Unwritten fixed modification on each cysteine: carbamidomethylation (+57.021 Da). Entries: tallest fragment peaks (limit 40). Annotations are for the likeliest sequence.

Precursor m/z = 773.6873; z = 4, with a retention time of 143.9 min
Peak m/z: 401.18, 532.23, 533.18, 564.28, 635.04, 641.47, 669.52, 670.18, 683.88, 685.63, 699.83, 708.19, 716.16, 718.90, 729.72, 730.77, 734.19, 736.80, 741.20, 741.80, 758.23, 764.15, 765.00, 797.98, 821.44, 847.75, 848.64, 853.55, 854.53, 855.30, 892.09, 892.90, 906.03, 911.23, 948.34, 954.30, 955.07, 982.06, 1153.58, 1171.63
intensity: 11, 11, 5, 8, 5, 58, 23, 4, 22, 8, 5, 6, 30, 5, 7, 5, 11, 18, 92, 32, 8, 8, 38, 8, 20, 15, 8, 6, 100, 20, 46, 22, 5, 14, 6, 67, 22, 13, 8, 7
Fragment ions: 401.18 -> y4-H2O | 532.23 -> y5 | 533.18 -> y5+i | 641.47 -> b17(3+) | 685.63 -> b12(2+) | 699.83 -> y14(2+) | 734.19 -> b13(2+) | 821.44 -> b23(3+) | 847.75 -> b15(2+) | 854.53 -> b24(3+) | 892.09 -> b25(3+) | 911.23 -> b26(3+) or b16(2+) | 1153.58 -> y12-H2O | 1171.63 -> y12
Plausible peptides: {"RTTVEIKIIEGEPNLKVPGN[+0.9840]VTAVLGETL": "more likely than not", "RTTVEIKIIEGEPN[+0.9840]LKVPGNVTAVLGETL": "less likely"}
The fragments leave the site open.

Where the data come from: Sample species: Homo sapiens. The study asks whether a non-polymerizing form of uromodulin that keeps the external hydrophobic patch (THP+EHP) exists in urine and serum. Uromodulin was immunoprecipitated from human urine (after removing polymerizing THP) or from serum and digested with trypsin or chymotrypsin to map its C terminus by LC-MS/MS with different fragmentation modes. Experimental condition: method: Orbitrap Fusion Lumos, chymotrypsin digest, CID. The protease here was chymotrypsin. Fragmented by CID. Fragment m/z values are accurate only to about 0.5.